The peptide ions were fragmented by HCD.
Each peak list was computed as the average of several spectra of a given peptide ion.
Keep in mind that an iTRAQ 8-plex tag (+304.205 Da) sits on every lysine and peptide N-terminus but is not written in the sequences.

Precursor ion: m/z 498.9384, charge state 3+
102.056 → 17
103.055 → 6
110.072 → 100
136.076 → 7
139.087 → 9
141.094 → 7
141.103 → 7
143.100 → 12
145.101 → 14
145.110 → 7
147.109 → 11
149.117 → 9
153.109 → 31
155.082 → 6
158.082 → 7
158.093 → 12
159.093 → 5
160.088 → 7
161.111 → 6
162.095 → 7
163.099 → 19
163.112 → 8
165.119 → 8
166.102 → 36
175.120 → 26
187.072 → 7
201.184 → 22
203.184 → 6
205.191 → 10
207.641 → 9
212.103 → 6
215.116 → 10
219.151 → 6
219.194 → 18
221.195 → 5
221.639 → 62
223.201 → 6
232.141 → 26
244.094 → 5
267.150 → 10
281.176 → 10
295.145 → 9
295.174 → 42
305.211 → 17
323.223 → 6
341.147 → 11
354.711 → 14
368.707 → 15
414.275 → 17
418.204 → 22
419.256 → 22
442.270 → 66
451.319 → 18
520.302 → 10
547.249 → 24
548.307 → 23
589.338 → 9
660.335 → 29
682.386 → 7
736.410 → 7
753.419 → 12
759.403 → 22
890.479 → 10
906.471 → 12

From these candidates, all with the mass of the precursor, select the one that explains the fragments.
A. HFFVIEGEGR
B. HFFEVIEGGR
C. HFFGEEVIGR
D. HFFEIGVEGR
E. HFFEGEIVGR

A = HFFVIEGEGR. b and y ions matched to peaks: 13 for A, 11 for B, 10 for C, 10 for D and 11 for E.

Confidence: 0.99
Fragment ions: [(102.056, "imm E"), (110.072, "imm H"), (158.093, "y1-NH3"), (175.120, "y1"), (187.072, "internal EG"), (215.116, "y2-NH3"), (221.639, "b1++"), (232.141, "y2"), (244.094, "internal GEG"), (267.150, "internal FF-CO"), (295.145, "internal FF"), (295.174, "b2++"), (305.211, "tag ion"), (368.707, "b3++"), (414.275, "a1"), (418.204, "y4"), (442.270, "b1"), (547.249, "y5"), (589.338, "b2"), (660.335, "y6"), (736.410, "b3"), (759.403, "y7"), (906.471, "y8")]